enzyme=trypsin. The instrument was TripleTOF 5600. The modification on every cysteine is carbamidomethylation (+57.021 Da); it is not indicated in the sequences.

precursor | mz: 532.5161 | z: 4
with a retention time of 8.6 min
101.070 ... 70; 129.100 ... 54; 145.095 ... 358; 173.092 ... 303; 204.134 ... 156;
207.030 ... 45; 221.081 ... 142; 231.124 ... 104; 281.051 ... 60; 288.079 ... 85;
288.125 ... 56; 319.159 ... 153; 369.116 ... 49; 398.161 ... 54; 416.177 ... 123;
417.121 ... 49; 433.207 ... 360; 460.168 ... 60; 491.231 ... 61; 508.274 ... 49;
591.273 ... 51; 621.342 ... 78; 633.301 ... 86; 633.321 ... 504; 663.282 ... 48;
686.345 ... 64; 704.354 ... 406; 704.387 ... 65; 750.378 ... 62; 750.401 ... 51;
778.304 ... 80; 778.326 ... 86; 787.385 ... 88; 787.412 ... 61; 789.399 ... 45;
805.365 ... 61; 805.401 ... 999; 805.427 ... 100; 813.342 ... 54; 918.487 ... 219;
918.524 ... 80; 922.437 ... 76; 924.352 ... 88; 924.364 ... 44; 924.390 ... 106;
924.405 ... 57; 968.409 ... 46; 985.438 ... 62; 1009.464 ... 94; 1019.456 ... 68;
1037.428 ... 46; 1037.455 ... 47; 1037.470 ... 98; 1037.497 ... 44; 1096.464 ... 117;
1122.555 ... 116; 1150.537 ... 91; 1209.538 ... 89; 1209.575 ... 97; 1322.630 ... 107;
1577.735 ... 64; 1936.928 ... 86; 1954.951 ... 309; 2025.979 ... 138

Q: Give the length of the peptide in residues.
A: Residue count: 21.

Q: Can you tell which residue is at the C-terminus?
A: Lysine (K)

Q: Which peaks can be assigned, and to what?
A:
imm. Q 101.070
a2 145.095
b2 173.092
y2 204.134
y3 319.159
b9²⁺ 416.177
y4 433.207
b5 460.168
y6 633.321
y7-H2O 686.345
y7 704.354
y13-NH3²⁺ 704.387
y8-H2O 787.385
y8 805.401
b9-H2O 813.342
y9 918.487
b10 968.409
b11 1096.464
b12 1209.538
b13 1322.630
b16-H2O 1577.735
y19-H2O 1936.928
y19 1954.951
y20 2025.979

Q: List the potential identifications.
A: TADGDEGGKHQLITATVNDGK
Est. probability: 0.99

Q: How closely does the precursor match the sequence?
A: The error is +5.3 ppm relative to the theoretical m/z of 532.5133.

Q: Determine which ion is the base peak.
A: For m/z 805.401, the assignment is y8: the last 8 residues (TATVNDGK), charge 1+.

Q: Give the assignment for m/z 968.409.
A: Assignment for m/z 968.409: b10, i.e. the first 10 residues (TADGDEGGKH), charge 1+.

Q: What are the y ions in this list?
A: y2, y3, y4, y6, y7, y8, y9, y19 and y20.